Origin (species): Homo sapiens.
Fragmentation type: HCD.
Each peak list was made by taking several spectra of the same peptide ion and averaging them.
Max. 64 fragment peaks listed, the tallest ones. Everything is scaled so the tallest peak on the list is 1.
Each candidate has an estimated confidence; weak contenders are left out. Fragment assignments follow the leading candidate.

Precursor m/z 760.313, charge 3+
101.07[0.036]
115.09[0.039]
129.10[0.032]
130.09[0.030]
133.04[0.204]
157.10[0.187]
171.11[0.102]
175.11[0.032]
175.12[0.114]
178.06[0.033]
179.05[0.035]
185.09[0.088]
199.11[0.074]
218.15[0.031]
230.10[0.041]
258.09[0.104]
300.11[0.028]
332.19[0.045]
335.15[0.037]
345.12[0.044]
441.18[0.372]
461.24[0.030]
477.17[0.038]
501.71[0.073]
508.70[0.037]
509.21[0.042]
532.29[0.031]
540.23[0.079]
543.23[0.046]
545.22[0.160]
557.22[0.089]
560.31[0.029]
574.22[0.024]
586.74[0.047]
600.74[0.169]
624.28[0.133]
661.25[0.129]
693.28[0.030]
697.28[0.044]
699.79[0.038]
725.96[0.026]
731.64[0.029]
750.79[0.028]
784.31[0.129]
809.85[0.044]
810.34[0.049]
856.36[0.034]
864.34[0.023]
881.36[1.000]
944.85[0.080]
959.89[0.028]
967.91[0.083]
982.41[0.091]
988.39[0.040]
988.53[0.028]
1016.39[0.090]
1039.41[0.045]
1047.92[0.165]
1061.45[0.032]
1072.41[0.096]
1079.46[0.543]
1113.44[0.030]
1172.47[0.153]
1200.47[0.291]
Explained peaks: 881.36 = y7+, 1079.46 = y9+, 441.18 = y7++, 1200.47 = b10+, 133.04 = imm. C(cam), 157.10 = a2+, 600.74 = b10++, 1047.92 = y17++, 1172.47 = a10+, 624.28 = y5+, 661.25 = b5+, 784.31 = y6+, 175.12 = y1+, 258.09 = int. PC(cam), 171.11 = int. PT-CO, 1072.41 = b9+, 982.41 = y8+, 185.09 = b2+, 967.91 = y16++, 540.23 = y9++, 199.11 = int. PT, 810.34 = y14++ 13C, 543.23 = int. PTPC(cam)S, 1039.41 = y17-NH3++, 809.85 = y14++, 345.12 = b3+, 230.10 = int. PC(cam)-CO, 477.17 = int. C(cam)C(cam)R, 699.79 = b12++, 335.15 = y2+, 101.07 = imm. Q, 1061.45 = y9-H2O+, 574.22 = int. PC(cam)C(cam)R, 864.34 = y7-NH3+
Rank 1: SPC(cam)C(cam)RPPC(cam)GQPTPC(cam)STTC(cam)R (99%)
Mods: carbamidomethylation on C3, carbamidomethylation on C4, carbamidomethylation on C8, carbamidomethylation on C14 and carbamidomethylation on C18 | Elemental formula: C87H143N31O31S5 | Residues whose order the peaks leave open: S1-P2, C4-R5, P6-G9, S15-T17